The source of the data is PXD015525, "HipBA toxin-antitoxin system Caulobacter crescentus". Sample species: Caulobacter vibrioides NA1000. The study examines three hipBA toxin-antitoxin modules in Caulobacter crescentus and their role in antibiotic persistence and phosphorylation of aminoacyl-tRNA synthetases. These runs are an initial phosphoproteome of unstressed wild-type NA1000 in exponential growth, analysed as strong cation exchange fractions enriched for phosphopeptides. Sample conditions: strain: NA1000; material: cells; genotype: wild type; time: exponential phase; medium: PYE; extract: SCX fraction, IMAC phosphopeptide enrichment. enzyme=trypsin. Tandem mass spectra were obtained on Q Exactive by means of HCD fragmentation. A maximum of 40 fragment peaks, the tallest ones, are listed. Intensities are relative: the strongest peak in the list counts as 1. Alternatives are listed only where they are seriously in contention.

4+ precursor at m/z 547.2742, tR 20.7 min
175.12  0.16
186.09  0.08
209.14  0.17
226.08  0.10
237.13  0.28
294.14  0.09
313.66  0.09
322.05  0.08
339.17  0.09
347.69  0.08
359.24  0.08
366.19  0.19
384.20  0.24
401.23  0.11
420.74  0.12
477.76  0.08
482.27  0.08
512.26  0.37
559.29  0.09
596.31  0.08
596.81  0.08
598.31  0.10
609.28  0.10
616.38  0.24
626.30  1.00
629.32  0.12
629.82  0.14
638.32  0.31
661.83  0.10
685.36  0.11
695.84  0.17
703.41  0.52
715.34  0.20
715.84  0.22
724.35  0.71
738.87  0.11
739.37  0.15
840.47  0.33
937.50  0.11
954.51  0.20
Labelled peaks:
y(1)+	175.12
a(2)+	209.14
b(2)+	237.13
b(5)++	313.66
y(3)+	359.24
b(3)-H2O+	366.19
b(3)+	384.20
y(8)++	420.74
y(9)++	477.76
b(4)+	512.26
y(10)++	559.29
a(5)+	598.31
b(5)-NH3+	609.28
y(6)+	616.38
b(5)+	626.30
y(12)-H2O++	629.32
y(12)-NH3++	629.82
y(12)++	638.32
y(13)++	695.84
y(7)+	703.41
y(14)-H2O++	715.34
y(14)-NH3++	715.84
y(14)++	724.35
y(8)+	840.47
y(9)+	954.51
Peptide call: HVFQNLGDGTYNHSGSLAIR
Posterior probability: 0.99
Other contenders: -
Formula: C95H144N30O30; Share of listed intensity explained: 81%; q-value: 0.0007; Source protein: 2-oxoacid ferredoxin oxidoreductase Vor (vor, A0A0H3CCR2); Protein positions: 494-513; Taxon: Caulobacter vibrioides; Observed mass: 2185.068 Da; Order taken from the database: H1-V2, G9-T10, G15-L17, A18-I19